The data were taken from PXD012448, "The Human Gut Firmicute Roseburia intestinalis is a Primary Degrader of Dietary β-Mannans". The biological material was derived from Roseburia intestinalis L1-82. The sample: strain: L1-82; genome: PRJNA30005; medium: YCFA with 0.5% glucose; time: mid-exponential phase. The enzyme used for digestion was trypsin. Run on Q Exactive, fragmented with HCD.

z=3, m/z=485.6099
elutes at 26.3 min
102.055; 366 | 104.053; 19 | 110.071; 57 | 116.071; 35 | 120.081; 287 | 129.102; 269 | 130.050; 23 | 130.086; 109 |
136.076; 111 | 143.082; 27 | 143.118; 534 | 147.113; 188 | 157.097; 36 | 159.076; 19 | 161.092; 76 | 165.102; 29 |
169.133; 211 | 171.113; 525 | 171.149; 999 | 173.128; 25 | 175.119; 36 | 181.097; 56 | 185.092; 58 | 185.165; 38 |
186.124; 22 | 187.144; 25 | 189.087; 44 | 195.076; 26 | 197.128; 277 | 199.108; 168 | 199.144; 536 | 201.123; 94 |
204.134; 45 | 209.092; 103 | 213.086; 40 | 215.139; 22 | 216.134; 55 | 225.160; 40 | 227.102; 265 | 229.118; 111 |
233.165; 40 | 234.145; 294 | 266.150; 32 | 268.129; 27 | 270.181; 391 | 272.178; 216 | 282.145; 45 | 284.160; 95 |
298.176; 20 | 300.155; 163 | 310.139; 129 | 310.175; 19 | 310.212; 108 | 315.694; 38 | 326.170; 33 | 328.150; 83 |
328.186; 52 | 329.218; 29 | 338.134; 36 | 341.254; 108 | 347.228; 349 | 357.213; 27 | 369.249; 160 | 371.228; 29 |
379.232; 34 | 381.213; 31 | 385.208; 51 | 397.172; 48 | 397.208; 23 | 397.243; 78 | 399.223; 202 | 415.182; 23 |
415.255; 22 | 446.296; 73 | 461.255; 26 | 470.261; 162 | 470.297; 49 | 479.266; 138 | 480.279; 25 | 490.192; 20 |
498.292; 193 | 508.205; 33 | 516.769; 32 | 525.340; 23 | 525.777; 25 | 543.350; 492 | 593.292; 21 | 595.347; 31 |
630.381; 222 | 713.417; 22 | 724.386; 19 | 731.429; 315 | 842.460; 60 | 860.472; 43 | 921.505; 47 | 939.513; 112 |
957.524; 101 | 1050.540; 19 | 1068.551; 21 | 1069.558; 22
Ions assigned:
y1 147.11
y2 234.15
y3 347.23
y4 446.30
y5 543.35
y5(2+) 272.18
y6 630.38
y6(2+) 315.69
y7 731.43
y8 860.47
y9 957.52
y9(2+) 479.27
b2 199.14
b3 270.18
b4 369.25
b5 498.29
b6 595.35
b7 724.39
y1-18 129.10
y1-17 130.09
y2-18 216.13
y3-18 329.22
y4-17(2+) 215.14
y5-18 525.34
y7-18 713.42
y7-18(2+) 357.21
y8-18 842.46
y9-18 939.51
y9-18(2+) 470.26
y10-18 1068.55
b5-18 480.28
a2 171.15
a4 341.25
a5 470.30
internal VA-28 143.12
internal SP-28 157.10
internal TS-28 161.09
internal PV-28 169.13
internal VA 171.11
internal LS-28 173.13
internal SP 185.09
internal TS 189.09
internal PV 197.13
internal EP-28 199.11
internal LS 201.12
internal EP-18 209.09
internal EP 227.10
internal VE 229.12
internal SPV-18 266.15
internal AVE-18 282.15
internal SPV 284.16
internal AVE 300.16
internal PET-18 310.14
internal PVL 310.21
internal VEP 326.17
internal PET 328.15
internal TSPV 385.21
internal AVEP 397.21
internal SPVL 397.24
internal VAVE 399.22
internal PETS 415.18
E immonium 102.06
y10-18 isotope 1069.56
Candidate: VVAVEPETSPVLSK
Chance of being right: 99%
PTMs: none; Molecular formula: C65H111N15O22; Backbone bonds with an ion: 12 of 13; Protein match: cysteine synthase (cysK, C7GAZ8); Taxon: Roseburia intestinalis; Neutral mass: 1453.808 Da; Order taken from the database: none